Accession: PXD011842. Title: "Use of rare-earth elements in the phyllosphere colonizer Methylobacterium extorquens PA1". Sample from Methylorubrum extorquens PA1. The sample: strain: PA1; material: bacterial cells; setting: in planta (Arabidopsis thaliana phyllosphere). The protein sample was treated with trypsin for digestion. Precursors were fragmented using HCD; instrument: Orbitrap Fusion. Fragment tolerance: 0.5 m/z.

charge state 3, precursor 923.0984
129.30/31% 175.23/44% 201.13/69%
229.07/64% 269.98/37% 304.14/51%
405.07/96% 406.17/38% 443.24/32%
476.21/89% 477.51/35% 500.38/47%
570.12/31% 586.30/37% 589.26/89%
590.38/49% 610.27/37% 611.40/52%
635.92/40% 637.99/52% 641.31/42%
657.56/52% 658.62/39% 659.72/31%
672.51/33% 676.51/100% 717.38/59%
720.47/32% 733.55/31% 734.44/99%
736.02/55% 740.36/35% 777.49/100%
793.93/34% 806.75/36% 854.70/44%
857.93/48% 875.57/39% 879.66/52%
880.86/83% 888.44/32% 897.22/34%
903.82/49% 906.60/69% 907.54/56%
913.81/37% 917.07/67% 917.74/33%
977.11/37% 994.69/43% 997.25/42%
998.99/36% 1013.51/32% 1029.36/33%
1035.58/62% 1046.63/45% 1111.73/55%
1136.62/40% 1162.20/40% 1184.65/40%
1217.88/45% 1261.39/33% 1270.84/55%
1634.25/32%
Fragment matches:
175.23: y1
304.14: y2
405.07: y3
476.21: y4
589.26: y5
676.51: y6
777.49: y7
906.60: y8
1035.58: y9
1136.62: y10
1162.20: y21++
229.07: b2
1046.63: b19++
201.13: a2
917.07: precursor-H2O+++
Rank 1: EVESDVVARDTEATETEETSLATER (almost certain)
Molecular formula: C111H183N31O51
Theoretical neutral mass: 2766.2679 Da
Error: +2.0 ppm
Cleavages seen: 12 of 24
Source protein: Polyphosphate kinase (ppk, A0A1S1P539)
Location: 3-27
Neutral mass: 2766.273 Da
Termini: one end was not made by the enzyme